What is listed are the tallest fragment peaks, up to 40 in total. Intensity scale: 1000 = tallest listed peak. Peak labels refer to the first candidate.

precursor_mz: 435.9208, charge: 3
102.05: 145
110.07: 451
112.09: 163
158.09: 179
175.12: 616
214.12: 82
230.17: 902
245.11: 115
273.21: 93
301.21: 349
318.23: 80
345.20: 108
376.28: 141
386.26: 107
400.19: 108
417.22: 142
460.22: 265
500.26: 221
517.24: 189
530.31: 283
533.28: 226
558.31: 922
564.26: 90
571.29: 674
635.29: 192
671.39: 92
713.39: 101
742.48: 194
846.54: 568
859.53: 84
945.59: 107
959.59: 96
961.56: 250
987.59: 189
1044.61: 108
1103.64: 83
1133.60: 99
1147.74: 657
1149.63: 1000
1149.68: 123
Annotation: y1 +R 175.12; y6 846.54; y7 +D 961.56; b1 +[TMT6plex]-D 345.20; b2 +D 460.22; b3 +G 517.24; b5 +LK[TMT6plex] 987.59; b6 +G 1044.61; y1-NH3 158.09; y5-H2O^2 386.26; a5 959.59; imm(R-NH3) 112.09; intact tag 230.17
Candidates:
#1 [TMT6plex]-DDGLK[TMT6plex]GSR [98%]
Mods: a TMT 6/10/11-plex tag on the N-terminus and a TMT 6/10/11-plex tag on K5; Chemical formula: C49[13C]8H98N14[15N]2O18; Monoisotopic mass: 1304.7454 Da; Precursor mass error: -3.7 ppm; Explained intensity: 35%; Bond coverage: 6 of 7; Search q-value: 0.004; Organism: Homo sapiens

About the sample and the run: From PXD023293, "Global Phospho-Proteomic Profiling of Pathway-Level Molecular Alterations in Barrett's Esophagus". The sample was sourced from Homo sapiens. Experimental condition: material: esophageal biopsy; multiplexed: Barrett's esophagus, paired adjacent normal and non-Barrett's control biopsies. enzyme=trypsin. The peptides were measured on Q Exactive HF-X. Where isotope peaks gave a fragment's charge, it was converted to its singly charged m/z.